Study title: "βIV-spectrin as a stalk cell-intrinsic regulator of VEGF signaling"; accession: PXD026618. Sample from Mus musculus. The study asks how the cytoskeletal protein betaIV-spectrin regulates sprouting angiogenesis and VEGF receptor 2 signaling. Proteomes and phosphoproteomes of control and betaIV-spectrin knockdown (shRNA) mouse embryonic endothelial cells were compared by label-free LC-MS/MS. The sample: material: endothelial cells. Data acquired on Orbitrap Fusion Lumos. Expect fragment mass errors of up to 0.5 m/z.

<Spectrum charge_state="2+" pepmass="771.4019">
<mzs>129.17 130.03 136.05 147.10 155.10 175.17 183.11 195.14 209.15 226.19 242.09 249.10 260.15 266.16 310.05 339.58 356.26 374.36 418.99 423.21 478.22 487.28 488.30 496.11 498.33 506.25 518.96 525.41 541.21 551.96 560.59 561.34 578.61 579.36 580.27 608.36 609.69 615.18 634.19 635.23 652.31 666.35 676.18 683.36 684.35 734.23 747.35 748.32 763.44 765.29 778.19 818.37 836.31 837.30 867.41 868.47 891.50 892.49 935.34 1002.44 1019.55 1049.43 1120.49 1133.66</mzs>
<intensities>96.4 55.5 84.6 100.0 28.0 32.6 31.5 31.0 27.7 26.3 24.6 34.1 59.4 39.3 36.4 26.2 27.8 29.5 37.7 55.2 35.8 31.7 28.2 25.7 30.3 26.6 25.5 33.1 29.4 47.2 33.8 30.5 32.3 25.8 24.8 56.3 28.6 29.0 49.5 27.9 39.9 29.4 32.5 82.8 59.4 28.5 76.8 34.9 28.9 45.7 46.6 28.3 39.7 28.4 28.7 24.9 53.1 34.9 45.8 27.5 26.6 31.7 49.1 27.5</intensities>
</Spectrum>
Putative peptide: ILEAS[Phospho]NSIQFVIK (high) / KT[Phospho]LPEDVQKIYK (very low)
Another sequence also explains some of the peaks.
Calculated mass: 1540.7902 Da
Precursor error: -0.6 ppm
Observed mass: 1540.789 Da
Annotation (first sequence): 147.10 y1 | 260.15 y2 | 506.25 y4 | 634.19 y5 | 747.35 y6 | 374.36 y6++ | 356.26 b3 | 242.09 y2-H2O | 209.15 b2-H2O | 496.11 b5-H3PO4 | 748.32 y6 isotope